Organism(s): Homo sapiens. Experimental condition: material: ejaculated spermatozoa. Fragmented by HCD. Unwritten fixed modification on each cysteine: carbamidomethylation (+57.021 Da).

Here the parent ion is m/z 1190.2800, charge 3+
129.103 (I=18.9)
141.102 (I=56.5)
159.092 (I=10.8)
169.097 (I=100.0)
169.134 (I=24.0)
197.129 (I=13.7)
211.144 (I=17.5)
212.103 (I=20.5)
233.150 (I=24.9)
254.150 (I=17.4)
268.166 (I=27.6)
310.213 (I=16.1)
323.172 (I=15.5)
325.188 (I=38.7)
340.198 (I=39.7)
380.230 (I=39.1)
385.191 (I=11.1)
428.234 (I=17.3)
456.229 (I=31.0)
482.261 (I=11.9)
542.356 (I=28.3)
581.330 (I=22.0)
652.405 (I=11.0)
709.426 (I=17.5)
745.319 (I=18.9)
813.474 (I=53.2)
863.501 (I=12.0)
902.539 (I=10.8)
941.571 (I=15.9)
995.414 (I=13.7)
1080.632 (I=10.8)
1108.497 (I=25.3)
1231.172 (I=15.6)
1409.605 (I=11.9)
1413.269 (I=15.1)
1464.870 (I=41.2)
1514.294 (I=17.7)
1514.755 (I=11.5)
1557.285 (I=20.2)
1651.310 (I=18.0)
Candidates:
* APVGMSSDSYIWDLENPNKPELALKPSSPLVTL, 90%
Modified residues: none; Mass error: +0.3 ppm; Share of listed intensity explained: 79%; Bond coverage: 14 of 32; Species: Homo sapiens; Order taken from the database: A1-P2, S6-D8, S9-Y10, W12-D13, L14-N16, P17-K19, P20-L24, P26-S28, P29-V31, T32-L33
Assignments: {"233.150": "y2", "542.356": "y5", "813.474": "y8", "941.571": "y9", "1464.870": "y14", "902.539": "y17^2+", "1231.172": "y22^2+", "169.097": "b2", "268.166": "b3", "325.188": "b4", "456.229": "b5", "745.319": "b8", "995.414": "b10", "1108.497": "b11", "1409.605": "b13", "141.102": "a2", "428.234": "a5", "169.134": "PV-CO internal", "197.129": "PV internal", "211.144": "PL internal", "212.103": "NP internal", "254.150": "PVG internal", "310.213": "PLV internal", "340.198": "PNK internal", "385.191": "PVGM internal", "482.261": "PSSPL internal", "581.330": "PSSPLV internal", "652.405": "PELALK internal", "159.092": "imm W"}